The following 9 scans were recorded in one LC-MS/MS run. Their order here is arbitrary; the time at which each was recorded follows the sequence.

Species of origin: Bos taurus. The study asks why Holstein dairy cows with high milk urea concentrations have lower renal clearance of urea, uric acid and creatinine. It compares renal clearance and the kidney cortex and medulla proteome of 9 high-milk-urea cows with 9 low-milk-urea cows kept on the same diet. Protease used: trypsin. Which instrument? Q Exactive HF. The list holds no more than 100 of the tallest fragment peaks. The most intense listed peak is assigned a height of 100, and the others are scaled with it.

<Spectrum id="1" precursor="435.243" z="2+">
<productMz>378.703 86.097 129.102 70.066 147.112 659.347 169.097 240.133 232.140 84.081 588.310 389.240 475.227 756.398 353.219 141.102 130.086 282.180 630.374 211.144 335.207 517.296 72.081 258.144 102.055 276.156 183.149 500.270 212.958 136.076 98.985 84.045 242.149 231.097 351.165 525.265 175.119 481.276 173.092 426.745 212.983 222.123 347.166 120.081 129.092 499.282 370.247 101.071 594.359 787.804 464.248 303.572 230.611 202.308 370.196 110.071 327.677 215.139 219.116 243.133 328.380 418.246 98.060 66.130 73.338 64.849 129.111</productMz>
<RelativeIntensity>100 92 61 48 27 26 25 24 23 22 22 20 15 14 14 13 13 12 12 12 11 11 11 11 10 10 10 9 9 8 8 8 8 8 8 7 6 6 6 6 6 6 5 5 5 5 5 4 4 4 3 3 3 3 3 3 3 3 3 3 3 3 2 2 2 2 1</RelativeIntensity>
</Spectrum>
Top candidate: IPALQDGR 0.90
Labelled peaks: 70.066 (immonium P), 84.045 (immonium Q-NH3), 86.097 (immonium L/I), 101.071 (immonium Q), 141.102 (int. PA-CO), 169.097 (int. PA), 175.119 (y1), 183.149 (a2), 211.144 (b2), 232.140 (y2), 242.149 (int. LQ), 282.180 (b3), 347.166 (y3), 378.703 (y7^2), 475.227 (y4), 525.265 (int. PALQD), 588.310 (y5), 659.347 (y6), 756.398 (y7)
RT (min): 27.5

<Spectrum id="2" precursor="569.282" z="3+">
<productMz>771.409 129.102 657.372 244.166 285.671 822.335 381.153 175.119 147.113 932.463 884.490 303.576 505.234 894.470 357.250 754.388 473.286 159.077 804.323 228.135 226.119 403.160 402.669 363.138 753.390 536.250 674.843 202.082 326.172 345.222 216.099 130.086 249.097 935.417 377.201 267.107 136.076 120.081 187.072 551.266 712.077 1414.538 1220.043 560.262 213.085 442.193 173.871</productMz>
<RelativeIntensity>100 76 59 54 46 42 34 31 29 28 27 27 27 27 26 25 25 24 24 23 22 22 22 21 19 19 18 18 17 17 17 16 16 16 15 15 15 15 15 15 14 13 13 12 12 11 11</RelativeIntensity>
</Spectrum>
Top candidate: EHNPNTELNSPQGLR 0.99
Labelled peaks: 175.119 (y1), 202.082 (int. NS), 216.099 (int. NT), 226.119 (int. PQ), 228.135 (int. LN), 249.097 (b2-H2O), 267.107 (b2), 285.671 (y5^2), 345.222 (y3), 363.138 (b3-H2O), 377.201 (y7-H2O^2), 381.153 (b3), 402.669 (b7-H2O^2), 403.160 (b7-NH3^2), 442.193 (int. PNTE), 473.286 (y4), 657.372 (y6), 753.390 (y7-H2O), 754.388 (y7-NH3), 771.409 (y7), 804.323 (b7-H2O), 822.335 (b7), 884.490 (y8), 935.417 (b8)
RT (min): 25.9

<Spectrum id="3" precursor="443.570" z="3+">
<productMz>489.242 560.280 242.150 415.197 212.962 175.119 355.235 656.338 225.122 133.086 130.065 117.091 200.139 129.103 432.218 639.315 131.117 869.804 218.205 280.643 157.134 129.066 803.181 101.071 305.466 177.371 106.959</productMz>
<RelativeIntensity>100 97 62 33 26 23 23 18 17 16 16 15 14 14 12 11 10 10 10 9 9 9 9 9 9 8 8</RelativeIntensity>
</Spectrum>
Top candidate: LQLWDIAGQER 0.99
Labelled peaks: 101.071 (immonium Q), 129.066 (int. AG), 175.119 (y1), 225.122 (b2-NH3), 242.150 (b2), 280.643 (y5^2), 355.235 (b3), 415.197 (y3-NH3), 432.218 (y3), 489.242 (y4), 560.280 (y5), 639.315 (b5-NH3), 656.338 (b5)
RT (min): 65.0

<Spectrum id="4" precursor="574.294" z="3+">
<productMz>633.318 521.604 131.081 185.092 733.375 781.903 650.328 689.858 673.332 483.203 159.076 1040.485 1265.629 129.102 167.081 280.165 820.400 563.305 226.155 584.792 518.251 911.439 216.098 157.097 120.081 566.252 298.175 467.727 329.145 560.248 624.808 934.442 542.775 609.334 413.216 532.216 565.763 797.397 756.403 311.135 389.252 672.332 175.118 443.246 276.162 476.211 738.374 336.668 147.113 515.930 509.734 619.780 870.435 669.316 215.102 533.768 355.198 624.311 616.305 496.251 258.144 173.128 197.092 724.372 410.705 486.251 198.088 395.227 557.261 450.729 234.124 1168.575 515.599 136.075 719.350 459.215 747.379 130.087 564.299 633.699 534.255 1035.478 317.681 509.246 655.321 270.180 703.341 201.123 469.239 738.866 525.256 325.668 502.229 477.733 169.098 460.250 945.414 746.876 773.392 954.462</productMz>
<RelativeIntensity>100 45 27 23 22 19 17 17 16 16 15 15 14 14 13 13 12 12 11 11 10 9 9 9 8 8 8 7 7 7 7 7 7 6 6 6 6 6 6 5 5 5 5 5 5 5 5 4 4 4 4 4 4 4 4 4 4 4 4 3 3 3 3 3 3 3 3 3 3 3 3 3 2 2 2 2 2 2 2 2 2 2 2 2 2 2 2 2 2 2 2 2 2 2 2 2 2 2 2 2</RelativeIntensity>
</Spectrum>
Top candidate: SAPSIPKENFSC(pam)LTR 0.99
Labelled peaks: 120.081 (immonium F), 131.081 (a2), 157.097 (int. PS-CO), 159.076 (b2), 167.081 (int. PS-H2O), 169.098 (int. AP), 173.128 (int. SI-CO), 175.118 (y1), 185.092 (int. PS), 201.123 (int. SI), 226.155 (int. PK), 258.144 (int. KE), 280.165 (int. PSI-H2O), 298.175 (int. PSI), 325.668 (y5^2), 355.198 (int. PKE), 389.252 (y3), 395.227 (int. PSIP), 469.239 (int. PKEN), 521.604 (y13^3), 584.792 (y9^2), 616.305 (int. PKENF), 624.311 (y10-H2O^2), 624.808 (y10-NH3^2), 633.318 (y10^2), 650.328 (y5), 689.858 (y11^2), 703.341 (int. PKENFS), 724.372 (y12-H2O^2), 733.375 (y12^2), 773.392 (y13-NH3^2), 781.903 (y13^2), 797.397 (y6), 911.439 (y7), 1040.485 (y8), 1168.575 (y9), 1265.629 (y10)
RT (min): 41.8

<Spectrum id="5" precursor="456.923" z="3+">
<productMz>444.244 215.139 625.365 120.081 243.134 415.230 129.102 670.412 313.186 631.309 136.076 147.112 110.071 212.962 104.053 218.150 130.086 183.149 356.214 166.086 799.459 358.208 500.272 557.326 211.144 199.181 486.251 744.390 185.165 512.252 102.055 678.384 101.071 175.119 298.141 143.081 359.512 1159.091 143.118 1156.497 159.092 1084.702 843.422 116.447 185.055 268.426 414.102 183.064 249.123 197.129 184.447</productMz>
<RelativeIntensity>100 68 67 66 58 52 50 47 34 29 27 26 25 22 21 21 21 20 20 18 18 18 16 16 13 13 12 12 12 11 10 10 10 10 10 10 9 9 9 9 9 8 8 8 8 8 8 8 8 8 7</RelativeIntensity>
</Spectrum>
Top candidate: KLEEMLPLGPNK 0.99
Labelled peaks: 102.055 (immonium E), 104.053 (immonium M), 129.102 (y1-H2O), 130.086 (y1-NH3), 147.112 (y1), 313.186 (y6^2), 358.208 (y3), 415.230 (y4), 500.272 (b4), 625.365 (y6), 631.309 (b5), 744.390 (b6)
Probable second peptide in the scan: LELIPEAK (2+), giving 218.150 (y2), 243.134 (b2), 356.214 (b3), 444.244 (y4), 557.326 (y5), 670.412 (y6), 799.459 (y7)
RT (min): 48.0

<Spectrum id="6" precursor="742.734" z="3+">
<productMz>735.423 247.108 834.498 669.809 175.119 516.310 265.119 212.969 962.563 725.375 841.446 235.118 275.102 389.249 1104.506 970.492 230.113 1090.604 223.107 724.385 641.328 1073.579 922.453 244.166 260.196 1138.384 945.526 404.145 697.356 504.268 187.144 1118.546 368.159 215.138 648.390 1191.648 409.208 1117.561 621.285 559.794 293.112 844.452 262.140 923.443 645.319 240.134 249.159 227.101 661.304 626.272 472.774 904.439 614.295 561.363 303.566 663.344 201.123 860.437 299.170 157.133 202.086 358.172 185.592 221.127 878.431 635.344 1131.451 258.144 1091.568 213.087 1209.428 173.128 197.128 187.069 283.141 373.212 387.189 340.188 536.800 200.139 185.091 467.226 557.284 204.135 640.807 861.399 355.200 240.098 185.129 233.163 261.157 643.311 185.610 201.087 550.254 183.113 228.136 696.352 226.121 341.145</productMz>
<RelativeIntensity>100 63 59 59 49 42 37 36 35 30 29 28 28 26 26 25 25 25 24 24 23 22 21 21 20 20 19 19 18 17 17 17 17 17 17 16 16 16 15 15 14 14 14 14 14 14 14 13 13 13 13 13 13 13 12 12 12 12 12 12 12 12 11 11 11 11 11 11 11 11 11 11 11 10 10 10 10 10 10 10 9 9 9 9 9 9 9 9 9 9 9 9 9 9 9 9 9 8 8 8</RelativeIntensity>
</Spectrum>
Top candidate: EKEYITSALTQQVSSSTLIK 0.99
Labelled peaks: 185.091 (b3-H2O^2), 187.144 (y3^2), 240.134 (b2-H2O), 258.144 (b2), 260.196 (y2), 358.172 (int. TQQ), 387.189 (b3), 472.774 (y9-H2O^2), 536.800 (y10-H2O^2), 550.254 (b4), 559.794 (b10-H2O^2), 561.363 (y5), 635.344 (a5), 645.319 (b5-H2O), 648.390 (y6), 663.344 (b5), 735.423 (y7), 834.498 (y8), 904.439 (b8-H2O), 922.453 (b8), 945.526 (y9-NH3), 962.563 (y9), 1073.579 (y10-NH3), 1090.604 (y10), 1191.648 (y11)
RT (min): 58.1

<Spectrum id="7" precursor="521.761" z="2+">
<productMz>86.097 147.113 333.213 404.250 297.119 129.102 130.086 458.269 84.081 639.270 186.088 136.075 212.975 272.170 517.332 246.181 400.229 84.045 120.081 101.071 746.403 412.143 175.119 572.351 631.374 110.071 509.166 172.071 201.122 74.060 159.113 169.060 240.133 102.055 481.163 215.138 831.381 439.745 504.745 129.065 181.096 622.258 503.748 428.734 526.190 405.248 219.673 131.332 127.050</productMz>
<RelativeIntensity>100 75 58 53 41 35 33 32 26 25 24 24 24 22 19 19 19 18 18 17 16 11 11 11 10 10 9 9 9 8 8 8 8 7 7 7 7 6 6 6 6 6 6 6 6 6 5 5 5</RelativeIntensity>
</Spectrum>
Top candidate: (pyro)-QGQDNLASVK 0.99
Labelled peaks: 84.045 (a1), 84.081 (immonium K-NH3), 86.097 (immonium L/I), 101.071 (immonium Q), 129.102 (y1-H2O), 130.086 (y1-NH3), 147.113 (y1), 169.060 (b2), 186.088 (int. GQ), 246.181 (y2), 297.119 (b3), 333.213 (y3), 404.250 (y4), 412.143 (b4), 428.734 (y8-H2O^2), 509.166 (b5-NH3), 517.332 (y5), 526.190 (b5), 631.374 (y6), 639.270 (b6), 746.403 (y7)
RT (min): 30.6

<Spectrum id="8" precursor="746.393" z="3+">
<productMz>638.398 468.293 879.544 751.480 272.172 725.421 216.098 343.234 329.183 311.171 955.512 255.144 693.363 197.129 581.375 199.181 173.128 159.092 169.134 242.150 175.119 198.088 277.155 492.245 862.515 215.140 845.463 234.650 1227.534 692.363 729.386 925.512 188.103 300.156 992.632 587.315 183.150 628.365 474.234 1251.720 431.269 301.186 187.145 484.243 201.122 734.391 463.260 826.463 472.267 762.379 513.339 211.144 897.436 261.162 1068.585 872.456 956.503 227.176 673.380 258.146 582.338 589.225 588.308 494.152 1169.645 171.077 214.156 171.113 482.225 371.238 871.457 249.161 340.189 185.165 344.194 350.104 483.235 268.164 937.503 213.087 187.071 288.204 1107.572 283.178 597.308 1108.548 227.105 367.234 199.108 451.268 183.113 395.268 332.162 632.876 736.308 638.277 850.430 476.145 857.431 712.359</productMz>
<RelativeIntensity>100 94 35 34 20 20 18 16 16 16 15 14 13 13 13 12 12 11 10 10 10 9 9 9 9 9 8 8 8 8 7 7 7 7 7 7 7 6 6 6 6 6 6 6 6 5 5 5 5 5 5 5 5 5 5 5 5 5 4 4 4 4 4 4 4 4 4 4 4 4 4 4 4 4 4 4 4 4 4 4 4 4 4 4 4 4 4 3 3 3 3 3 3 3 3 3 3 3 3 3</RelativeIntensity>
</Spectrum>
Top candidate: NTIYLFSM(ox)DGSIQIGIPVPR 0.99
Labelled peaks: 169.134 (int. PV-CO), 171.113 (int. IG), 173.128 (int. SI-CO), 175.119 (y1), 183.113 (int. SI-H2O), 183.150 (int. IP-CO), 187.145 (int. TI-CO), 188.103 (a2), 197.129 (int. PV), 198.088 (b2-H2O), 201.122 (int. SI), 211.144 (int. IP), 214.156 (int. IQ-CO), 215.140 (int. TI), 216.098 (b2), 234.650 (y4^2), 242.150 (int. IQ), 249.161 (int. IY-CO), 255.144 (y2-NH3), 258.146 (int. GSI), 261.162 (int. LF), 268.164 (int. GIP), 272.172 (y2), 277.155 (int. IY), 301.186 (a3), 311.171 (b3-H2O), 329.183 (b3), 350.104 (int. SM(ox)D), 367.234 (int. GIPV), 371.238 (y3), 451.268 (y4-NH3), 468.293 (y4), 474.234 (b4-H2O), 492.245 (b4), 581.375 (y5), 587.315 (b5-H2O), 588.308 (b5-NH3), 638.398 (y6), 734.391 (b6-H2O), 751.480 (y7), 862.515 (y8-NH3), 879.544 (y8), 992.632 (y9), 1227.534 (b11-H2O)
RT (min): 80.0

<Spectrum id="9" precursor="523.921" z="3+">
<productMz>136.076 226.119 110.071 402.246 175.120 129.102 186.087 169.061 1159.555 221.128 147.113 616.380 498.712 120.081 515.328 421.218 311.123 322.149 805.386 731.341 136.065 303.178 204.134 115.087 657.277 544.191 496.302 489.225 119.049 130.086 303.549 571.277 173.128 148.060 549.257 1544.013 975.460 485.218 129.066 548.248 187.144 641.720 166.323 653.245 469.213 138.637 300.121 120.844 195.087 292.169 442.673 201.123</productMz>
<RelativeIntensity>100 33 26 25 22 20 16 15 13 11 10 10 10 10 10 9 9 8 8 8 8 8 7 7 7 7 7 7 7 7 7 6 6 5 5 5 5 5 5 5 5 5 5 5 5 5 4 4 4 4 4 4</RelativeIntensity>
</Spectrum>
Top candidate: GQPQPSDEDTLVQR 0.99
Labelled peaks: 169.061 (b2-NH3), 175.120 (y1), 186.087 (b2), 300.121 (int. PSD), 303.178 (y2), 402.246 (y3), 515.328 (y4), 544.191 (int. PSDED), 571.277 (y10-H2O^2), 616.380 (y5), 975.460 (y8), 1159.555 (y10)
RT (min): 29.6